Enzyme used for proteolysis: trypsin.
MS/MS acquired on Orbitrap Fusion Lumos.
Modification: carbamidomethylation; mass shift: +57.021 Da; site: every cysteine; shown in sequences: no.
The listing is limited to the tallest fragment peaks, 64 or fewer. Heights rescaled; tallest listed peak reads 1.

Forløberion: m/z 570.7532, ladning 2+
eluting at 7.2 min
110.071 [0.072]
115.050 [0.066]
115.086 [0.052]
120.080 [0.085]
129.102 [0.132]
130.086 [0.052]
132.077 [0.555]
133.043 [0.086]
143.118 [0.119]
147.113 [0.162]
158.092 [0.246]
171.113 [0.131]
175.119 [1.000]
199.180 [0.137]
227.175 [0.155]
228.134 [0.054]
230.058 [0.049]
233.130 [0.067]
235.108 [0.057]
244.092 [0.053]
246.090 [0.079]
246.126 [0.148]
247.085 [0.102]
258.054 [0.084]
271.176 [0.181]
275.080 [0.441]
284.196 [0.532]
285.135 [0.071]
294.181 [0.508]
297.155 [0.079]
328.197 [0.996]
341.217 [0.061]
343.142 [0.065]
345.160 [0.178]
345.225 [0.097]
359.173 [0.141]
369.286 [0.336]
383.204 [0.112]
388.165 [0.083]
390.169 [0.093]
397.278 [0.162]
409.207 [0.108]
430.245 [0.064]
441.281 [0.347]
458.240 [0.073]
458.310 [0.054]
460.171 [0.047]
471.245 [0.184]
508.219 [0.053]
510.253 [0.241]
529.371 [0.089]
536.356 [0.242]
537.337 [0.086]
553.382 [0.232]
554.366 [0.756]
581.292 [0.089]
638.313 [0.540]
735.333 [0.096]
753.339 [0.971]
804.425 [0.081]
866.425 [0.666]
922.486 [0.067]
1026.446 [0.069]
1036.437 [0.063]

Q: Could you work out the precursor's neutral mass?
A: The expression (m/z − 1.00728) × 2 evaluates to 1139.492 Da.

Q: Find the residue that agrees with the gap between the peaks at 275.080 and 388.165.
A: The residue matching the gap of 113.085 is leucine or isoleucine (L/I), residue mass 113.084.

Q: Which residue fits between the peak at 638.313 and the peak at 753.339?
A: The two peaks differ by 115.026; this matches aspartate (D), residue mass 115.027.

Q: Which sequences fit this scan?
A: NCLDGATDFK
Estimated confidence: very high, 99%

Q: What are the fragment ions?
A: immonium F at 120.080, y1-18 at 129.102, y1-17 at 130.086, immonium C(cam) at 133.043, y1 at 147.113, int(DGA) at 244.092, a2 at 247.085, b2-17 at 258.054, b2 at 275.080, y2 at 294.181, b3 at 388.165, y3 at 409.207, y4 at 510.253, y5 at 581.292, y6 at 638.313, y7-18 at 735.333, y7 at 753.339, y8 at 866.425, y9 at 1026.446

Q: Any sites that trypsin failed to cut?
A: No site was missed.